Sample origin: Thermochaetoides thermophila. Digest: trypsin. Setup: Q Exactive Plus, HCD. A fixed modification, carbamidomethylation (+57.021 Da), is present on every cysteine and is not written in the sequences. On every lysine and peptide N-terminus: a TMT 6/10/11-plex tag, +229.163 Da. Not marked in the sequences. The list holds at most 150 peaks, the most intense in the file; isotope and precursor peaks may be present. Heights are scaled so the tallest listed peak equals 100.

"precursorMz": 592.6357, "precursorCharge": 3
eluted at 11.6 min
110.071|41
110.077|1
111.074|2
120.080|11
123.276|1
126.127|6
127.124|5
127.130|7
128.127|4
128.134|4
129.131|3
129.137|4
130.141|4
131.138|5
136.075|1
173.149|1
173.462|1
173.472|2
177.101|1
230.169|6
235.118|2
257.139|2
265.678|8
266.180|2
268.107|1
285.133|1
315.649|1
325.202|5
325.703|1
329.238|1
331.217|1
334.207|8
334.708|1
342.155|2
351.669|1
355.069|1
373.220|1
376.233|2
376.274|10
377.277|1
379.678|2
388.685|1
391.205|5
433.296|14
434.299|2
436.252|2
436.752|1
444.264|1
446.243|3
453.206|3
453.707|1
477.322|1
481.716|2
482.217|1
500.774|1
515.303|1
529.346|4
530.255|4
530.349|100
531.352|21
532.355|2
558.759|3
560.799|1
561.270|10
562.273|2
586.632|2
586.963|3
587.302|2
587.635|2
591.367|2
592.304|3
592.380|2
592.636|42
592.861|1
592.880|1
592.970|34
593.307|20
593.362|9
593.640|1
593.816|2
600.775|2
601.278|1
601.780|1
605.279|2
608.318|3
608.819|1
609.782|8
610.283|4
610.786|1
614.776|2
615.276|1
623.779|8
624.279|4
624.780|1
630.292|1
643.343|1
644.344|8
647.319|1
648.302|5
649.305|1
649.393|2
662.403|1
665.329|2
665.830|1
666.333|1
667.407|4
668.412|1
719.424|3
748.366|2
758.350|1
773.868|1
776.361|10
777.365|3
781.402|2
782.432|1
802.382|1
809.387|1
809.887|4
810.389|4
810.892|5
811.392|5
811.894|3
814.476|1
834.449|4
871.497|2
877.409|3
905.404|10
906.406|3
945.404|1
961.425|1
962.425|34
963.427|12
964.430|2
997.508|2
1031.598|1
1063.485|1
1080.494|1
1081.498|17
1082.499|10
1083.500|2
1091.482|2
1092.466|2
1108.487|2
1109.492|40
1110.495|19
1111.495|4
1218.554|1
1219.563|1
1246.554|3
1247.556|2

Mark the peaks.
376.274 y1 +K, 433.296 y2 +G, 530.349 y3 +P, 265.678 y3²⁺, 667.407 y4 +H, 334.207 y4²⁺, 814.476 y5 +F, 871.497 y6 +G, 436.252 y6²⁺, 500.774 y7²⁺ +E, 608.318 y9²⁺ +SQ, 331.217 b1 +T, 446.243 b2 +D, 561.270 b3 +D, 648.302 b4 +S, 776.361 b5 +Q, 905.404 b6 +E, 962.425 b7 +G, 1109.492 b8 +F, 1246.554 b9 +H, 623.779 b9²⁺, 649.393 y4-H2O, 630.292 b4-H2O, 758.350 b5-H2O, 945.404 b7-NH3, 1091.482 b8-H2O, 1092.466 b8-NH3, 614.776 b9-H2O²⁺, 748.366 a5, 877.409 a6, 1081.498 a8, 1218.554 a9, 586.632 p-H2O³⁺, 586.963 p-NH3³⁺, 592.636 p³⁺, 235.118 HP internal, 257.139 FH-CO internal, 285.133 FH internal, 342.155 GFH internal, 110.071 immonium H, 120.080 immonium F, 230.169 intact tag, 126.127 reporter, 127.124 reporter, 127.130 reporter, 128.127 reporter, 128.134 reporter, 129.131 reporter, 129.137 reporter, 130.141 reporter, 131.138 reporter, 111.074 immonium H isotope, 266.180 y3²⁺ isotope, 334.708 y4²⁺ isotope, 377.277 y1 isotope, 434.299 y2 isotope, 436.752 y6²⁺ isotope, 531.352 y3 isotope, 532.355 y3 2nd isotope, 562.273 b3 isotope, 587.302 p-NH3³⁺ isotope, 587.635 p-NH3³⁺ 2nd isotope, 592.970 p³⁺ isotope, 593.307 p³⁺ 2nd isotope, 593.640 p³⁺ 3rd isotope, 608.819 y9²⁺ isotope, 615.276 b9-H2O²⁺ isotope, 624.279 b9²⁺ isotope, 624.780 b9²⁺ 2nd isotope, 649.305 b4 isotope, 668.412 y4 isotope, 777.365 b5 isotope, 906.406 b6 isotope, 963.427 b7 isotope, 964.430 b7 2nd isotope, 1082.499 a8 isotope, 1083.500 a8 2nd isotope, 1110.495 b8 isotope, 1111.495 b8 2nd isotope, 1219.563 a9 isotope, 1247.556 b9 isotope

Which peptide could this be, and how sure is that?
TDDSQEGFHPGK (prob. 99%)

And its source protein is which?
V-type proton ATPase catalytic subunit A (CTHT_0027860, G0S792, Chaetomium thermophilum), residues 208 to 219.

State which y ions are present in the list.
y1, y2, y3, y4, y5, y6, y7 and y9.